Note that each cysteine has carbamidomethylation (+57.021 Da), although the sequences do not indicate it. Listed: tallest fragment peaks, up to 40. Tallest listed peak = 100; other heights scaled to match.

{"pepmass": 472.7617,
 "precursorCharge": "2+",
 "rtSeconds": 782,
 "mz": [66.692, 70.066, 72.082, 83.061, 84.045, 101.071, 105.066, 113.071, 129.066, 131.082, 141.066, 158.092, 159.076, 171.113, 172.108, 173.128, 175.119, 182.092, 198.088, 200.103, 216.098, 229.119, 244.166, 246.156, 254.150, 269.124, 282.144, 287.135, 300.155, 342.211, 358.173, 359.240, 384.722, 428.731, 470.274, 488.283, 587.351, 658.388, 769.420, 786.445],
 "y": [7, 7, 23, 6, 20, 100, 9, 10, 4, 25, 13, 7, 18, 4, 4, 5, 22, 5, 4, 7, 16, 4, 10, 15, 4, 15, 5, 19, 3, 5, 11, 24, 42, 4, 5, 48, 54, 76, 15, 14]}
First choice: ASQAVELAR 99%
Molecular formula: C39H69N13O14; Calculated mass: 943.5087 Da; Precursor error: +0.2 ppm; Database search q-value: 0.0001; Taxon: Myxococcus xanthus; Observed mass: 943.509 Da
Peak assignments:
175.119 → y(1) +R
246.156 → y(2) +A
359.240 → y(3) +L
488.283 → y(4) +E
587.351 → y(5) +V
658.388 → y(6) +A
786.445 → y(7) +Q
159.076 → b(2) +AS
287.135 → b(3) +Q
358.173 → b(4) +A
158.092 → y(1)-NH3
342.211 → y(3)-NH3
470.274 → y(4)-H2O
769.420 → y(7)-NH3
384.722 → y(7)-H2O^2
428.731 → y(8)-NH3^2
141.066 → b(2)-H2O
269.124 → b(3)-H2O
131.082 → a(2)
171.113 → int AV
172.108 → int QA-CO
198.088 → int SQ-H2O
200.103 → int QA
216.098 → int SQ
229.119 → int VE
282.144 → int AVE-H2O
300.155 → int AVE
72.082 → imm. V
84.045 → imm. E-H2O
101.071 → imm. Q

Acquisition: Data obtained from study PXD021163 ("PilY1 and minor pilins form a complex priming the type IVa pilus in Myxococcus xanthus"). The sample derives from Myxococcus xanthus DK 1622. The sample: strain: DK1622 derivative. The peptides come from proteins digested with trypsin. Source instrument: Q Exactive.